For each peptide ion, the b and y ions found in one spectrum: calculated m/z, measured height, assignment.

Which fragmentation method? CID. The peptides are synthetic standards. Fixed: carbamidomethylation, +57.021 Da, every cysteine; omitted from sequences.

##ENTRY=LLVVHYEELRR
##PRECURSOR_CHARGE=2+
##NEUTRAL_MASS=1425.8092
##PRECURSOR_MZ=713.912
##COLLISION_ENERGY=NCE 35
227.175/222 [b(2)]|326.244/252 [b(3)]|331.220/26 [y(2)]|363.221/6 [b(6)²⁺]
425.312/65 [b(4)]|433.230/22 [y(6)²⁺]|444.304/257 [y(3)]|501.759/497 [y(7)²⁺]
551.294/461 [y(8)²⁺]|562.371/303 [b(5)]|573.347/364 [y(4)]|600.828/530 [y(9)²⁺]
626.856/136 [b(10)²⁺]|657.370/212 [y(10)²⁺]|702.389/142 [y(5)]|725.434/181 [b(6)]
854.477/329 [b(7)]|865.453/321 [y(6)]|983.520/357 [b(8)]|1002.512/290 [y(7)]
1096.604/115 [b(9)]|1101.580/94 [y(8)]|1200.648/42 [y(9)]|1252.705/999 [b(10)]
1313.732/1 [y(10)]
//

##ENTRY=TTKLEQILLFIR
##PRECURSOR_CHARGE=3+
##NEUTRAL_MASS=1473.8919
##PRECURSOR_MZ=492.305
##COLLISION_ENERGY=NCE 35
144.605/1 [y(2)²⁺]|166.102/1 [b(3)²⁺]|175.119/31 [y(1)]|203.103/17 [b(2)]
218.139/4 [y(3)²⁺]|274.681/69 [y(4)²⁺]|287.166/4 [b(5)²⁺]|288.203/90 [y(2)]
331.198/263 [b(3)]|331.223/263 [y(5)²⁺]|351.195/78 [b(6)²⁺]|387.765/43 [y(6)²⁺]
407.737/319 [b(7)²⁺]|435.271/683 [y(3)]|444.282/37 [b(4)]|451.795/24 [y(7)²⁺]
464.279/516 [b(8)²⁺]|516.316/3 [y(8)²⁺]|520.821/180 [b(9)²⁺]|548.355/999 [y(4)]
573.324/28 [b(5)]|594.355/61 [b(10)²⁺]|636.906/99 [y(10)²⁺]|650.897/36 [b(11)²⁺]
661.440/374 [y(5)]|687.429/18 [y(11)²⁺]|701.383/175 [b(6)]|774.524/46 [y(6)]
814.467/314 [b(7)]|927.551/93 [b(8)]|1040.635/3 [b(9)]
//

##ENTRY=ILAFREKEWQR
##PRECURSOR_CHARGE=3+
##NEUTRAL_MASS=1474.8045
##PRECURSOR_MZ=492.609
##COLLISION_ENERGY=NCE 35
175.119/10 [y(1)]|227.175/41 [b(2)]|245.132/1 [y(3)²⁺]|298.213/6 [b(3)]
301.195/1 [b(5)²⁺]|303.178/5 [y(2)]|309.653/2 [y(4)²⁺]|373.701/4 [y(5)²⁺]
429.763/5 [b(7)²⁺]|438.222/3 [y(6)²⁺]|445.281/1 [b(4)]|489.257/1 [y(3)]
516.273/8 [y(7)²⁺]|587.324/6 [b(9)²⁺]|589.807/42 [y(8)²⁺]|601.382/2 [b(5)]
618.299/17 [y(4)]|625.325/999 [y(9)²⁺]|651.354/2 [b(10)²⁺]|681.867/140 [y(10)²⁺]
730.425/2 [b(6)]|746.394/2 [y(5)]|858.520/5 [b(7)]|875.437/1 [y(6)]
987.562/1 [b(8)]|1031.538/1 [y(7)]
//

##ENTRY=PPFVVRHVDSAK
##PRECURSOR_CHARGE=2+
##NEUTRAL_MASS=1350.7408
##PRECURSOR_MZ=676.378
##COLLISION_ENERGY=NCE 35
195.113/9 [b(2)]|218.150/26 [y(2)]|305.182/530 [y(3)]|328.672/15 [y(6)²⁺]
342.181/97 [b(3)]|417.243/75 [b(7)²⁺]|420.209/219 [y(4)]|441.250/168 [b(4)]
456.257/15 [y(8)²⁺]|466.777/55 [b(8)²⁺]|519.277/146 [y(5)]|524.290/690 [b(9)²⁺]
540.318/185 [b(5)]|567.806/180 [b(10)²⁺]|579.325/276 [y(10)²⁺]|603.325/869 [b(11)²⁺]
627.851/999 [y(11)²⁺]|656.336/257 [y(6)]|696.419/132 [b(6)]|812.437/156 [y(7)]
833.478/98 [b(7)]|911.506/177 [y(8)]|932.547/232 [b(8)]|1010.574/142 [y(9)]
1047.573/897 [b(9)]|1134.605/46 [b(10)]|1157.643/203 [y(10)]|1205.643/203 [b(11)]
1254.695/80 [y(11)]
//